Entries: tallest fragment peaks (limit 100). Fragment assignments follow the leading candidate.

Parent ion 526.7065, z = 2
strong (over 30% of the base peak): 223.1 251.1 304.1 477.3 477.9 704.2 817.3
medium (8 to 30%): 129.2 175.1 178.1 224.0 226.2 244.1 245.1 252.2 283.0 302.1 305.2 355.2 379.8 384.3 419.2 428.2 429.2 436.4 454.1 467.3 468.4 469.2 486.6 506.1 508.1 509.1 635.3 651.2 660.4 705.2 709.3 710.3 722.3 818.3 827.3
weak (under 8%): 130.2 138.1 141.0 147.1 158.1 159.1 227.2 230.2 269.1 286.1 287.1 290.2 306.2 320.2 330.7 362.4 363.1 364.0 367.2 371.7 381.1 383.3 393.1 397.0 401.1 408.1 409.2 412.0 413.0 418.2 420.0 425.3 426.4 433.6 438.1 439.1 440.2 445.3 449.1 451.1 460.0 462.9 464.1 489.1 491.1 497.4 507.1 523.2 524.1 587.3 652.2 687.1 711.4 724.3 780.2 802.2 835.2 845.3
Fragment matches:
* 175.1 = y1
* 304.1 = y2
* 419.2 = y3
* 506.1 = y4
* 635.3 = y5
* 802.2 = y6
* 251.1 = b2
* 418.2 = b3
* 158.1 = y1-NH3
* 286.1 = y2-H2O
* 704.2 = y6-H3PO4
* 817.3 = y7-H3PO4
* 320.2 = b3-H3PO4
* 651.2 = b6-H3PO4
* 780.2 = b7-H3PO4
* 223.1 = a2
* 477.9 = precursor-H3PO4^2
* 507.1 = y4 isotope
* 652.2 = b6-H3PO4 isotope
* 705.2 = y6-H3PO4 isotope
* 818.3 = y7-H3PO4 isotope
Ranking:
1. HIS[+79.9663]ESDER | 98%
Modifications: phosphorylation on S3 | Molecular formula: C38H62N13O20P | Calculated mass: 1051.3972 Da | Mass error: +1.2 ppm | Cleavages seen: 6 of 7 | Source protein: Pericentriolar material 1 protein (Pcm1, Q9R0L6) | Order not fixed by the main ion series: H1-I2

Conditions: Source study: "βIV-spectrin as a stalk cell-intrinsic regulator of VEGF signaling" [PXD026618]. Sample from Mus musculus. Experimental condition: material: endothelial cells; extract: phosphopeptide enrichment, Fe-NTA. Mass spectrometer used: Orbitrap Fusion Lumos. Fragment masses are of low resolution, good to about 0.5 m/z.